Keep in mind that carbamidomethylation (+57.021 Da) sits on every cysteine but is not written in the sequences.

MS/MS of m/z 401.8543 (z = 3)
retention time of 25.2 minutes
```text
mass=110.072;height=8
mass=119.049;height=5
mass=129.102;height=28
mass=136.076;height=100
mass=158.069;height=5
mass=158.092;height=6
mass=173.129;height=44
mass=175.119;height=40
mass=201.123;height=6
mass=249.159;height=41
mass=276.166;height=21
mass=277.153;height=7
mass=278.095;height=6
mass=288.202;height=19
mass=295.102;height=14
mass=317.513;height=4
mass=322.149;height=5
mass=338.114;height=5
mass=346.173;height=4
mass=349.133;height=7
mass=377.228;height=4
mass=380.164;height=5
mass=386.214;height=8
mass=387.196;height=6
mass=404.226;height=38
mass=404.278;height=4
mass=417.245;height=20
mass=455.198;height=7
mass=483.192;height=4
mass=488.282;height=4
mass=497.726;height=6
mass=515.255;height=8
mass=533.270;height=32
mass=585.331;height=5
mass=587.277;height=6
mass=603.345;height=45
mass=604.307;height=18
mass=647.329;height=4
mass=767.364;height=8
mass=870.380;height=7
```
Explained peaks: 175.119 = y1 +R | 276.166 = y2 +T | 404.226 = y3 +Q | 533.270 = y4 +E | 604.307 = y5 +A | 767.364 = y6 +Y | 277.153 = b2 +YI | 158.092 = y1-NH3 | 386.214 = y3-H2O | 387.196 = y3-NH3 | 515.255 = y4-H2O | 587.277 = y5-NH3 | 455.198 = y7-H2O++ | 249.159 = a2 | 136.076 = imm(Y)
Candidate sequences:
#1 YICYAEQTR [confident]
Chemical formula: C52H78N14O17S; Calculated monoisotopic mass: 1202.5390 Da; Bonds covered: 7 of 8; Source protein: 5'-nucleotidase domain-containing protein 3 (NT5DC3, Q86UY8); Residues: 274-282; Species: Homo sapiens

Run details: This sample is of Homo sapiens origin. Proteolysis was carried out with trypsin. Method used for fragmentation: HCD.